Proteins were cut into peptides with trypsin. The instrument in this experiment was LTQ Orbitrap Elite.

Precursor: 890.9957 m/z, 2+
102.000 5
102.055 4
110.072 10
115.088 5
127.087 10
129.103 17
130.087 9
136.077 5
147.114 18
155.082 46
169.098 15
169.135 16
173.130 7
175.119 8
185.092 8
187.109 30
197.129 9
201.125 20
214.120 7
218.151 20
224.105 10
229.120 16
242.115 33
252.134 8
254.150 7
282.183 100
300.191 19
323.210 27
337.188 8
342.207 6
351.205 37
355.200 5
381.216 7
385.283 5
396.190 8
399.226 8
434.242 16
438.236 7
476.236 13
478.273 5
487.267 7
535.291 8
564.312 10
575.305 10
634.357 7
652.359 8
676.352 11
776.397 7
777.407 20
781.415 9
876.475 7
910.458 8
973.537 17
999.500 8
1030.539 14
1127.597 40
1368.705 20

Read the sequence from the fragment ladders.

Precursor neutral mass is 1779.977 Da (m/z 890.9957, charge state 2+).

y ions: C-terminus first, starting mass water plus a proton (19.018):
y1 147.114: +128.096 = K
y2 218.151: +71.037 = A
y4 476.236: +258.085 = possibly E + E
y5 575.305: +99.069 = V
y6 676.352: +101.047 = T
y7 777.407: +101.055 = T
y8 876.475: +99.068 = V
y9 973.537: +97.062 = P
y10 1030.539: +57.002 = G
y11 1127.597: +97.058 = P
y ion 1368.705: +241.108 = a gap, left open
From the last y ion up to MH+: 412.28 = a gap, left open

b-ion ladder, read starting at the N-terminus, from a single proton (1.007):
b2 187.109: +186.102 = possibly S + V
b3 300.191: +113.082 = L/I

Joining the ladders at b 300.191 and y 1368.705: 113.10 = L/I

Result: <186.102>LL<241.108>PGPVTTV<258.085>AK, incomplete where a mass is shown. Each L may be isoleucine.

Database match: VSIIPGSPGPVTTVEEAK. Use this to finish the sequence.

186.102: VS, 186.100 by calculation
241.108: PGS, 241.106 by calculation
258.085: EE, 258.085 by calculation
The peptide's calculated mass is 1779.962 Da.

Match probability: 99%
Annotation:
- 102.055: immonium E
- 127.087: int PG-CO
- 129.103: y1-H2O
- 130.087: y1-NH3
- 147.114: y1
- 155.082: int PG
- 169.098: b2-H2O
- 169.135: int PV-CO
- 185.092: int SP
- 187.109: b2
- 197.129: int PV
- 201.125: y2-NH3
- 218.151: y2
- 224.105: int PGS-H2O
- 229.120: int VE
- 242.115: int PGS
- 252.134: int PGP
- 254.150: int GPV
- 282.183: b3-H2O
- 300.191: b3
- 351.205: int PGPV
- 355.200: int IPGS
- 396.190: int PGSPG
- 399.226: int PVTT
- 476.236: y4
- 487.267: y9 2+
- 564.312: y11 2+
- 575.305: y5
- 676.352: y6
- 777.407: y7
- 876.475: y8
- 973.537: y9
- 1030.539: y10
- 1127.597: y11
- 1368.705: y14